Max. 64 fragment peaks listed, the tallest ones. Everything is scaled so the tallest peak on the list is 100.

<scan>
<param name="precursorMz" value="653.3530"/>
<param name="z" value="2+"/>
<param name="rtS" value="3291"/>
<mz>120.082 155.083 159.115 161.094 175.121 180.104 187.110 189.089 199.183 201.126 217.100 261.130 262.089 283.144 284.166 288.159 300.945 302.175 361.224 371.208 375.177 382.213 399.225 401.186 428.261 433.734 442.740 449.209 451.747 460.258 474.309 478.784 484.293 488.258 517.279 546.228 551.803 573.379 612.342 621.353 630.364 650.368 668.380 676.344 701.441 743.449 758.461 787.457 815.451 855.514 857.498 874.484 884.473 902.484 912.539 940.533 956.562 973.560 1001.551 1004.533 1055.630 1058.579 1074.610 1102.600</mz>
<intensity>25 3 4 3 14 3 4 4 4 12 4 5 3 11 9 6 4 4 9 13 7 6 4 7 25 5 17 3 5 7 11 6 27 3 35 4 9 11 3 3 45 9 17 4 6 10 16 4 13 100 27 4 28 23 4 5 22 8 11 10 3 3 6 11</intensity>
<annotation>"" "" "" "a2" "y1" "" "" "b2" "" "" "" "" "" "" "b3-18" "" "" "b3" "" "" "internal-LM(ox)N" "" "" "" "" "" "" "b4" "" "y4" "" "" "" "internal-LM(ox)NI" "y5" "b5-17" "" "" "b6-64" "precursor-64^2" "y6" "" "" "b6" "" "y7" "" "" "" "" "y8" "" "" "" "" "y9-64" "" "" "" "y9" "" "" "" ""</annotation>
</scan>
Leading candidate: STLM(ox)NIIGGLDR [confident]
PTMs: oxidation on M4
Chemical formula: C54H96N16O19S
Explained intensity: 28%
Neutral mass: 1304.691 Da
Another precursor seems to contribute: RVDIPSFSVTPGQVISVR (3+), giving y3 361.224, b3 371.208, y4 474.309, b4 484.293, y5 573.379, b6 668.380, y6 701.441, y7 758.461, b7 815.451, y8 855.514, b8 902.484, y9 956.562, b9 1001.551, y10 1055.630, b10 1102.600

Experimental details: Sample details: material: bacterial cells; medium: meat simulation medium; time: exponential growth phase. Peptides were generated by digestion with trypsin. The instrument was Q Exactive HF-X, and the fragmentation method was HCD.